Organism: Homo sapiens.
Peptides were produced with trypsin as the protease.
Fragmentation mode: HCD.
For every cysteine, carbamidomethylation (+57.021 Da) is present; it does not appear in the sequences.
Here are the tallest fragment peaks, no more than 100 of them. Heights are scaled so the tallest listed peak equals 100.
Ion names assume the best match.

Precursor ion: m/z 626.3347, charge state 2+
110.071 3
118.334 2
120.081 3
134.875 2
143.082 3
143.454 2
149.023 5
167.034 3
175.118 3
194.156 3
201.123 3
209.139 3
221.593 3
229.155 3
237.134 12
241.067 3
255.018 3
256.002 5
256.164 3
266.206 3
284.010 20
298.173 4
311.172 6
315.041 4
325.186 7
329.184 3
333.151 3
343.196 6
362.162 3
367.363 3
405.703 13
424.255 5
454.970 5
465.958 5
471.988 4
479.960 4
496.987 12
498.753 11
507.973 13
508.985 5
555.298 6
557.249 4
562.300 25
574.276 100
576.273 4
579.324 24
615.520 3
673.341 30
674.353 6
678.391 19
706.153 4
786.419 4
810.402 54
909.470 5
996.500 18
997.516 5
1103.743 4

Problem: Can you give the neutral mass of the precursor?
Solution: A neutral mass of 1250.655 Da follows from (m/z − 1.00728) × 2.

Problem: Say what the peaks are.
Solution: 175.118: y1, 574.276: y5, 673.341: y6, 810.402: y7, 405.703: y7^2+, 909.470: y8, 996.500: y9, 498.753: y9^2+, 555.298: y10^2+, 143.082: b2, 256.164: b3, 343.196: b4, 579.324: b6, 678.391: b7, 557.249: y5-NH3, 325.186: b4-H2O, 424.255: b5-H2O, 201.123: int(LS), 209.139: int(VH-CO), 237.134: int(VH), 110.071: imm H

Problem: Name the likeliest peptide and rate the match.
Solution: AALSVHVPGMNR
ID confidence: very strong

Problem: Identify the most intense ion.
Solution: m/z 574.276: y5, the last 5 residues (PGMNR), charge 1+.

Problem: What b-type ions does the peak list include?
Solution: b2, b3, b4, b6 and b7.